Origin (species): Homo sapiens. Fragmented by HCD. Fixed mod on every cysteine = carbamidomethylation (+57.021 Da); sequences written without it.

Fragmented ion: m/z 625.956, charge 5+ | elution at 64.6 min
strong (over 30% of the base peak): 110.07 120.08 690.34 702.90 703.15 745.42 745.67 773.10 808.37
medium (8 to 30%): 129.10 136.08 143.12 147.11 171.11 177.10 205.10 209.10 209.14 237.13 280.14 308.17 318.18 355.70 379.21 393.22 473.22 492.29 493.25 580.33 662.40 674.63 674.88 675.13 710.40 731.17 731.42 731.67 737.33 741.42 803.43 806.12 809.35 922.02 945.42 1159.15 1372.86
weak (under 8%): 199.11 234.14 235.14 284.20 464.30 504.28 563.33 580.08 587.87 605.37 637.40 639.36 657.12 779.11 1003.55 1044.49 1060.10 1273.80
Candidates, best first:
* FGILAAHVPTLQVLRPGLVVVHAEDGTTSK (high, 90%)
Share of listed intensity explained: 56%
Backbone bonds with an ion: 12 of 29
Measured neutral mass: 3124.744 Da
Annotation: 120.08 [imm F], 773.10 [y22³⁺], 110.07 [imm H], 808.37 [y8], 473.22 [y9²⁺], 205.10 [b2], 280.14 [internal-AAH], 945.42 [y9], 237.13 [internal-HV], 1159.15 [y22²⁺], 806.12 [y23³⁺], 318.18 [b3], 379.21 [internal-AAHV], 143.12 [internal-GI-CO], 393.22 [internal-LAAH], 737.33 [y7], 209.14 [internal-HV-CO], 209.10 [internal-AH], 308.17 [internal-AHV], 177.10 [a2], 171.11 [internal-GI], 710.40 [b7], 129.10 [y1-H2O], 355.70 [b7²⁺], 147.11 [y1], 1044.49 [y10], 284.20 [internal-GIL], 1060.10 [y20²⁺], 1003.55 [y19²⁺], 234.14 [y2], 199.11 [internal-PT]